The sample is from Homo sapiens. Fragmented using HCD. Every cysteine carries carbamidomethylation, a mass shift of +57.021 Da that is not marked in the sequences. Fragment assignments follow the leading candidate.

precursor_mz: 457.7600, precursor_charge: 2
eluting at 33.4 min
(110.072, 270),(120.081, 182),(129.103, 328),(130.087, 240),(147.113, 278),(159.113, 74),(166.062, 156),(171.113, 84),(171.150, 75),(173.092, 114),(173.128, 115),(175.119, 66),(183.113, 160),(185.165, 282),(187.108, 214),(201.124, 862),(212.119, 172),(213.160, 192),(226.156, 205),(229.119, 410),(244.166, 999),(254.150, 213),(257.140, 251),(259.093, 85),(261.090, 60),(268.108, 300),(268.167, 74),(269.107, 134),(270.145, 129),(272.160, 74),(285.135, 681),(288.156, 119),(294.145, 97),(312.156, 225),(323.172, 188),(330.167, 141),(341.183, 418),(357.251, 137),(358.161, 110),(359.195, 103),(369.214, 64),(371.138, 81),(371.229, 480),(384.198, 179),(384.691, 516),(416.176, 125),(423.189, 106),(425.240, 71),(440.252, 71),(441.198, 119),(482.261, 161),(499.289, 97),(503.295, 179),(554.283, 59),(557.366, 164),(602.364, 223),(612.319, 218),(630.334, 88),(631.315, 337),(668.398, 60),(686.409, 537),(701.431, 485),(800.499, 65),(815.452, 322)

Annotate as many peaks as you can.
147.113  y1+ +K
244.166  y2+ +P
357.251  y3+ +L
557.366  y5+ +VT
686.409  y6+ +E
815.452  y7+ +E
229.119  b2+ +VE
358.161  b3+ +E
129.103  y1-H2O+
130.087  y1-NH3+
226.156  y2-H2O+
668.398  y6-H2O+
201.124  a2+
330.167  a3+

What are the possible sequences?
VEEVTLPK (confidence 0.90)

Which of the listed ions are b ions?
b2 and b3.